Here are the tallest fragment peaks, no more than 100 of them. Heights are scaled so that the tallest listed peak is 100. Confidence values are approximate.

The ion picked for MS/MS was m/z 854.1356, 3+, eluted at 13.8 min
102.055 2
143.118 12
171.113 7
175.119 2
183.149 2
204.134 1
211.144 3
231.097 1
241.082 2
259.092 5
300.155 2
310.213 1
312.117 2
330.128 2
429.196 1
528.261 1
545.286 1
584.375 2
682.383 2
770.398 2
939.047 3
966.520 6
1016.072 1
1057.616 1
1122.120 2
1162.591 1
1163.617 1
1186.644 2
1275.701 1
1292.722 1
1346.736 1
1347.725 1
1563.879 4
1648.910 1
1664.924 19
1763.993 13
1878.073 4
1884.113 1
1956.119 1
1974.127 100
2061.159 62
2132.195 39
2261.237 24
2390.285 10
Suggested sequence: GLEEASPLVTSIALGRPVPQPLC[+57.0215]R
Reliability: 0.99
Modified residues: carbamidomethylation on C23; Monoisotopic mass: 2559.3843 Da; Precursor error: +0.3 ppm; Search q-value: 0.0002; Order not shown by the fragments: G1-L2, S11-I12, L14-R16, P17-V18, P19-Q20, P21-C23
What each peak is:
m/z 102.055: immonium E
m/z 143.118: a(2)
m/z 171.113: b(2)
m/z 175.119: y(1)
m/z 183.149: internal PL-CO
m/z 211.144: internal PL
m/z 231.097: internal EE-CO
m/z 241.082: internal EE-H2O
m/z 259.092: internal EE
m/z 300.155: b(3)
m/z 310.213: internal PLV
m/z 312.117: internal EEA-H2O
m/z 330.128: internal EEA
m/z 429.196: b(4)
m/z 528.261: y(4)-NH3
m/z 545.286: y(4)
m/z 682.383: y(12)^2
m/z 770.398: y(6)
m/z 939.047: y(17)^2
m/z 966.520: y(8)
m/z 1122.120: y(21)-H2O^2
m/z 1186.644: y(22)-H2O^2
m/z 1275.701: y(11)-NH3
m/z 1292.722: y(11)
m/z 1346.736: y(12)-NH3
m/z 1563.879: y(14)
m/z 1664.924: y(15)
m/z 1763.993: y(16)
m/z 1956.119: y(18)-H2O
m/z 1974.127: y(18)
m/z 2061.159: y(19)
m/z 2132.195: y(20)
m/z 2261.237: y(21)
m/z 2390.285: y(22)

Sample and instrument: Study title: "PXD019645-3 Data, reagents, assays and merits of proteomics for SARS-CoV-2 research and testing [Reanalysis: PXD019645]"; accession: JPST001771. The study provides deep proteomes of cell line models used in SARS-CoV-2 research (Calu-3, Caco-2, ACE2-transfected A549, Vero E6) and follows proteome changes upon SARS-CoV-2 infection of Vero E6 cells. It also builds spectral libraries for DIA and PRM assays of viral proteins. Recorded for this sample: material: cells. The protease here was trypsin. The instrument used was Orbitrap Fusion Lumos.